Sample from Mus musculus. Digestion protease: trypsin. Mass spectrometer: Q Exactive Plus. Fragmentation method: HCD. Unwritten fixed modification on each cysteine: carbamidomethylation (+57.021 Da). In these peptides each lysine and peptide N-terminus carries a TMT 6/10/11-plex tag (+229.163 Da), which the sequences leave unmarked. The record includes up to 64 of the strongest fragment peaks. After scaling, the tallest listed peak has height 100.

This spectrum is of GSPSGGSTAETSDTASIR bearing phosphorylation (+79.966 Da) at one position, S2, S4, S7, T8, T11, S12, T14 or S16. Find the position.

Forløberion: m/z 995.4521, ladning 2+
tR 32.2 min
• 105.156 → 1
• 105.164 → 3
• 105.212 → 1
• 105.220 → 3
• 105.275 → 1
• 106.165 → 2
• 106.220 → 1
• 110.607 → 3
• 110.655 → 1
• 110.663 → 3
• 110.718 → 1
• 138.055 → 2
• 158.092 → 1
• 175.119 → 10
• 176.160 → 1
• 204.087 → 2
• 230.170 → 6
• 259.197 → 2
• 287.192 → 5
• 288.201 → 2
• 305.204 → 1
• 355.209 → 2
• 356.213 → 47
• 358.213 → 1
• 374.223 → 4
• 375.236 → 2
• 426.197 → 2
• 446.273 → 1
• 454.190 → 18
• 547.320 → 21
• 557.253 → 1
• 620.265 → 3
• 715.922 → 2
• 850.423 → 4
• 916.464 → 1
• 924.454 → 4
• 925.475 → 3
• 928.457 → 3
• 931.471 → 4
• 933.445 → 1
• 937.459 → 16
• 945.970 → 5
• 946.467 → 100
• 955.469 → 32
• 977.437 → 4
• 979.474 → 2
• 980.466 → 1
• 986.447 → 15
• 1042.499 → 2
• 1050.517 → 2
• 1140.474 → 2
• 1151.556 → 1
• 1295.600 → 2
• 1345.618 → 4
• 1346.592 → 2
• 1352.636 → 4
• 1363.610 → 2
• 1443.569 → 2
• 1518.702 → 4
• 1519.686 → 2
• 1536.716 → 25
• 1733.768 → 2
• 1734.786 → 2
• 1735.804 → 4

It is S2, and not S4, that fits b2 at 454.190 and y16 at 1536.716. The ions b2 at 454.190, y14 at 1352.636 and y16 at 1536.716 fit S2 and not S7. b2 at 454.190, y14 at 1352.636 and y16 at 1536.716 can be matched with the modification on S2, but not with it on T8. Modified at S2: GS(+79.97)PSGGSTAETSDTASIR.

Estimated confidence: very high, 99%
Peak identities: 158.092 is y1-NH3; 175.119 is y1; 230.170 is intact tag; 259.197 is a1; 287.192 is b1; 288.201 is y2; 356.213 is b2-H3PO4; 358.213 is y3-NH3; 375.236 is y3; 426.197 is a2; 446.273 is y4; 454.190 is b2; 547.320 is y5; 620.265 is b4-H2O; 850.423 is y8; 946.467 is p-H3PO4 2+; 979.474 is y9; 986.447 is p-H2O 2+; 1042.499 is b10-H3PO4; 1050.517 is y10; 1140.474 is b10; 1151.556 is y11; 1295.600 is y13; 1345.618 is b13-H3PO4; 1352.636 is y14; 1443.569 is b13; 1518.702 is y16-H2O; 1519.686 is y16-NH3; 1536.716 is y16